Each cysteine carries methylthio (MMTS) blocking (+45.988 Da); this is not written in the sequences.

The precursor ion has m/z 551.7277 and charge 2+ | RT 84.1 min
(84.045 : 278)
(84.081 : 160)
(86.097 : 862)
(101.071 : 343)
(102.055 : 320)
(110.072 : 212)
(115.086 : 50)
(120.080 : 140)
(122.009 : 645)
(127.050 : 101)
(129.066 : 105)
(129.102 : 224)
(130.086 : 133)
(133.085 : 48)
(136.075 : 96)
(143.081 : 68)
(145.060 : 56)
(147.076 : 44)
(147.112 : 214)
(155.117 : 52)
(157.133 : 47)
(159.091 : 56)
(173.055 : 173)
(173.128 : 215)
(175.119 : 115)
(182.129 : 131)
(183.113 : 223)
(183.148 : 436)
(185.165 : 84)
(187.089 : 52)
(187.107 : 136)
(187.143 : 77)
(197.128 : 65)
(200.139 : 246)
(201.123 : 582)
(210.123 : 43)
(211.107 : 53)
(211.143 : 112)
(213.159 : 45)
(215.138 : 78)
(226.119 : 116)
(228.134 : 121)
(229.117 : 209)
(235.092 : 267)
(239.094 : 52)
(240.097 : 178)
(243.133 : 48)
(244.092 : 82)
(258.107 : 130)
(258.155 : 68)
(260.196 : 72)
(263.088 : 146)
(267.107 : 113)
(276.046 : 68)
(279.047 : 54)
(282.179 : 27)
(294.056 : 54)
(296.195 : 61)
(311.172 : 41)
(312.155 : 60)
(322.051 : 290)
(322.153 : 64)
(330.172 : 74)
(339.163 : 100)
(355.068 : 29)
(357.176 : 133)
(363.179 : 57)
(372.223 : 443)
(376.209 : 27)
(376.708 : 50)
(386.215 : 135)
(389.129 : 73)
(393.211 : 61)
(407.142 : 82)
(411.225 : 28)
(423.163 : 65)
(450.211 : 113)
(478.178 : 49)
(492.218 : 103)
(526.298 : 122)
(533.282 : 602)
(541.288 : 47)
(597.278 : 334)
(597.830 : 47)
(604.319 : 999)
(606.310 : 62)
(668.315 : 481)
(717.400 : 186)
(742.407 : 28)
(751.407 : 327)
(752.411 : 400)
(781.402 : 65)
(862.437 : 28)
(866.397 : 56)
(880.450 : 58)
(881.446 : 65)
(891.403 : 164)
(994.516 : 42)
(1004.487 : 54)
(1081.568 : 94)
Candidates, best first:
* GDCLAFQM[Oxidation]R (0.99)
Formula: C44H71N13O14S3; Calculated monoisotopic mass: 1101.4406 Da; Precursor error: +0.3 ppm; Explained intensity: 35%; Bonds covered: 7 of 8; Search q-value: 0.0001; Protein: ADP-ribosylation factor-like protein 6-interacting protein 4 (ARL6IP4, Q66PJ3); Location: 224-232; Species: Homo sapiens; Neutral mass: 1101.441 Da
Annotation: 84.045 = Imm-Q-NH3, 86.097 = Imm-L/I, 101.071 = Imm-Q, 120.080 = Imm-F, 145.060 = a2+, 173.055 = b2+, 175.119 = y1+, 258.155 = y2-CH4SO+, 294.056 = a3+, 322.051 = b3+, 322.153 = y2+, 386.215 = y3-CH4SO+, 450.211 = y3+, 533.282 = y4-CH4SO+, 597.278 = y4+, 604.319 = y5-CH4SO+, 668.315 = y5+, 717.400 = y6-CH4SO+, 781.402 = y6+, 866.397 = y7-CH4SO+
Probably mixed in: VEQVLSLEPQHELK [z=3] - 147.112 = y1+, 229.117 = b2+, 260.196 = y2+, 357.176 = b3+, 526.298 = y4+, 751.407 = y6+, 880.450 = y7+

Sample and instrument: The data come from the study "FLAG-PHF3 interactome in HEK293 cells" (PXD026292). Biological source: Homo sapiens. Sample details: strain: HEK293T; material: cells (anti-FLAG immunoprecipitate); time: 48 h after transfection; extract: glycine eluate, trypsin digest. Cleavage enzyme: trypsin. Fragmentation was carried out by HCD, with Q Exactive as the instrument.